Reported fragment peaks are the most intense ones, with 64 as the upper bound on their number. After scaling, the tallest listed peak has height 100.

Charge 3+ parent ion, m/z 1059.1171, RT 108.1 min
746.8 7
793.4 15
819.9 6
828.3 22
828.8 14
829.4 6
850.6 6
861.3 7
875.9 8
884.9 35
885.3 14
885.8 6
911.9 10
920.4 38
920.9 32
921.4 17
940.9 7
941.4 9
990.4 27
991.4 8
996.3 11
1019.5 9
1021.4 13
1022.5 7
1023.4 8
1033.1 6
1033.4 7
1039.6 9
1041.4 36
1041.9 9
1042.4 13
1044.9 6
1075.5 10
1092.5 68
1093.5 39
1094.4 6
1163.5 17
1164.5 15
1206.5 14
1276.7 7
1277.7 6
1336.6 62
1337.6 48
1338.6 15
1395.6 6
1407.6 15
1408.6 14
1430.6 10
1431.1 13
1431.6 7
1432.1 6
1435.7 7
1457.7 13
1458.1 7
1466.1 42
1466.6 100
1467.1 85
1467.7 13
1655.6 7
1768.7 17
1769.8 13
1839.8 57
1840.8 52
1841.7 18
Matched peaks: 996.3 y9+ | 1336.6 y12+ | 1407.6 y13+ | 861.3 b4+ | 990.4 b5+ | 1206.5 b7+ | 1435.7 b10+ | 746.8 b11++ | 1655.6 b12+ | 828.3 b12++ | 1768.7 b13+ | 884.9 b13++ | 1839.8 b14+ | 920.4 b14++ | 1033.4 b16++ | 1431.1 b23++ | 1466.6 b24++ | 1092.5 y10-H2O+ | 875.9 b13-H2O++ | 991.4 b5+ isotope | 1093.5 y10-H2O+ isotope | 1337.6 y12+ isotope | 1408.6 y13+ isotope | 1769.8 b13+ isotope | 1840.8 b14+ isotope
Possible identities:
- (tmtpro)-DM(ox)YMESEGGDGYLAPENGYLM(ox)EAAPE | 55%
- (tmtpro)-DMYM(ox)ESEGGDGYLAPENGYLM(ox)EAAPE | 35%
Protein: U1 small nuclear ribonucleoprotein 70 kDa (SNRNP70, P08621); Residues: 412-437; Species: Homo sapiens; Observed mass: 3174.329 Da

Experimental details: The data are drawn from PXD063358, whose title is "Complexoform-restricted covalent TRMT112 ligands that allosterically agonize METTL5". Taxonomy: Homo sapiens. Sample conditions: strain: Ramos; material: cells; extract: streptavidin enrichment of probe-labelled proteins (protein-directed ABPP); method: TMT multiplex, MS3, Orbitrap; multiplexed conditions: DMSO or competitors FWG-1A, FWG-1B, FWG-2A, FWG-2B (50 µM, 3 h) followed by alkyne probes FWG-3A, FWG-3B, FWG-4A, FWG-4B (10 µM, 1 h); fraction: 03. For digestion, trypsin was used. Fragmentation technique: CID. Low-resolution MS/MS; allow 0.5 m/z on fragment masses.